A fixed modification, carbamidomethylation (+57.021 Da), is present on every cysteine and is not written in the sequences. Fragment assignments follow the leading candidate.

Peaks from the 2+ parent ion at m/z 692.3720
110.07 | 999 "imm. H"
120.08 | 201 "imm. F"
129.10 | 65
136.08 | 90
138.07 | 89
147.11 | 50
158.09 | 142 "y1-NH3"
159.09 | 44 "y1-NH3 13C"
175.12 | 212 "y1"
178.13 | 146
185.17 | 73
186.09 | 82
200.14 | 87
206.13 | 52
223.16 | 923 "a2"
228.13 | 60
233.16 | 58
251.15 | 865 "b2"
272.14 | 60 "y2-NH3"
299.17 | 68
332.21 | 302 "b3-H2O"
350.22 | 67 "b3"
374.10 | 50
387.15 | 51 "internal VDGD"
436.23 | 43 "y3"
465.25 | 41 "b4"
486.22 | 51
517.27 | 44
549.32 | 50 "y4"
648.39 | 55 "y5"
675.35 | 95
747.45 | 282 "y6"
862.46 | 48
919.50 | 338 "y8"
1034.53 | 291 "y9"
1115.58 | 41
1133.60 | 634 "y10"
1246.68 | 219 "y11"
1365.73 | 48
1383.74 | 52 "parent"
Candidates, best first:
1. HLVDGDVVLFNR (0.99)
Modified residues: none
Formula: C62H98N18O18
Theoretical neutral mass: 1382.7306 Da
Error: -0.9 ppm
Matched intensity: 82%
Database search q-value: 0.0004
Precursor neutral mass: 1382.729 Da
Residues the ladder does not order: G5-D6, F10-N11

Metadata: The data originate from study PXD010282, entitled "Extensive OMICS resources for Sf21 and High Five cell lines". The study covers Spodoptera frugiperda and Trichoplusia ni. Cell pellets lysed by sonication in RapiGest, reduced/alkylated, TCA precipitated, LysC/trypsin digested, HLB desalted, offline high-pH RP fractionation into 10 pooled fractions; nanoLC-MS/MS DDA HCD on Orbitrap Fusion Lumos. Conditions of this sample: strain: Sf21; material: cells; extract: tryptic peptides, high pH reversed-phase prefractionated; method: MaxQuant Andromeda peak list, HCD FTMS. Proteolysis was carried out with trypsin. Processing: isotope clusters collapsed and converted to charge 1; other peaks left as measured.